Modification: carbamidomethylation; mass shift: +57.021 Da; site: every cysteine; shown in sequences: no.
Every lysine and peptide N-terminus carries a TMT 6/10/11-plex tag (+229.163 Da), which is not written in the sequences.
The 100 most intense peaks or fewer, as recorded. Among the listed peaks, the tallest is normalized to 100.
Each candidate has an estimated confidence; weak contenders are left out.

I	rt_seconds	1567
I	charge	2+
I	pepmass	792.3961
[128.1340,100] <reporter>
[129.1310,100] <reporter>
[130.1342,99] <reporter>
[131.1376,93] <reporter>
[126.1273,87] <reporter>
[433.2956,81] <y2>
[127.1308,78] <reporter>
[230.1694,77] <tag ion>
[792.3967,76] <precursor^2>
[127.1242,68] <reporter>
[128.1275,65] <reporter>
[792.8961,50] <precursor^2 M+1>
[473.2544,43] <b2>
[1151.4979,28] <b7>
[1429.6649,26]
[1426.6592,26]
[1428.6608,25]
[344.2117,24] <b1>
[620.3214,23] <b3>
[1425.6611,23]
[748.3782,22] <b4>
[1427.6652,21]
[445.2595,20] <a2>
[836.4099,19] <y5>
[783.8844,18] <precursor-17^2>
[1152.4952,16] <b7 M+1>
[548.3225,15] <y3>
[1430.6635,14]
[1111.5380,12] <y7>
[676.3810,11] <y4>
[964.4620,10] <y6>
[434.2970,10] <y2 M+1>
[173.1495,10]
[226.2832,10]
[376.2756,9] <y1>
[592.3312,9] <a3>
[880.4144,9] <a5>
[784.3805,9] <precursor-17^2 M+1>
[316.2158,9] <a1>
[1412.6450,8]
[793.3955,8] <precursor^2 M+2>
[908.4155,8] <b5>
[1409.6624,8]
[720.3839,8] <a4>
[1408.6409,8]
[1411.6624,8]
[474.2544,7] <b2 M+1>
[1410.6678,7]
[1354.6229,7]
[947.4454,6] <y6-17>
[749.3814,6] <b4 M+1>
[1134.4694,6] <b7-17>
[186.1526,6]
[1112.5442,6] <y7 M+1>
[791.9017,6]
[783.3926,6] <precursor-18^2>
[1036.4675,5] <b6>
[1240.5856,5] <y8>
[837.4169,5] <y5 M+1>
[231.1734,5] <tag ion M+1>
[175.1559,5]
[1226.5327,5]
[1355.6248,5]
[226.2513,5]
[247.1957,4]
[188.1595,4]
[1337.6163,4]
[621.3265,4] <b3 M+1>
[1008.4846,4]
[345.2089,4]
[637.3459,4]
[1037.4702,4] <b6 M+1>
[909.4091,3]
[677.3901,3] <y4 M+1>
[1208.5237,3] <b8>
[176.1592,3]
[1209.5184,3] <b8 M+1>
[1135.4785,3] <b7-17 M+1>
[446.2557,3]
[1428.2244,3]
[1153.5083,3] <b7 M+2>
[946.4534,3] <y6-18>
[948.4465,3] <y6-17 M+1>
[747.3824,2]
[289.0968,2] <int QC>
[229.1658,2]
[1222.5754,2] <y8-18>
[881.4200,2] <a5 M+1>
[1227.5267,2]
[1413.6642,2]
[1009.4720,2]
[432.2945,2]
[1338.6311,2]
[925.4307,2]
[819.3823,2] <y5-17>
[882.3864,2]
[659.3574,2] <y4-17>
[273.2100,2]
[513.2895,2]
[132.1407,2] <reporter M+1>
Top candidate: NEFQCQDGK
Chance of being right: 99%
PTMs: only the fixed ones
Precursor error: -2.5 ppm
Bonds covered: 8 of 8
Measured neutral mass: 1582.778 Da
Order not shown by the fragments: none

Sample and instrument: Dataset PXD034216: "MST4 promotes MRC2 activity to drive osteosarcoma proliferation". Taxon: Homo sapiens. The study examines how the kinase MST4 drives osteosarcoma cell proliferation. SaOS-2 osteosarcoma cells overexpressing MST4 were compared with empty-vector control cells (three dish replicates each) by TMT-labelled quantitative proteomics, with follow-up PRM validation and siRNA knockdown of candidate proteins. Recorded for this sample: strain: SaOS-2; material: osteosarcoma cells; tmt mix: MST4 overexpression and empty vector control, three replicates each. For digestion, trypsin was used. Setup: Orbitrap Fusion, HCD.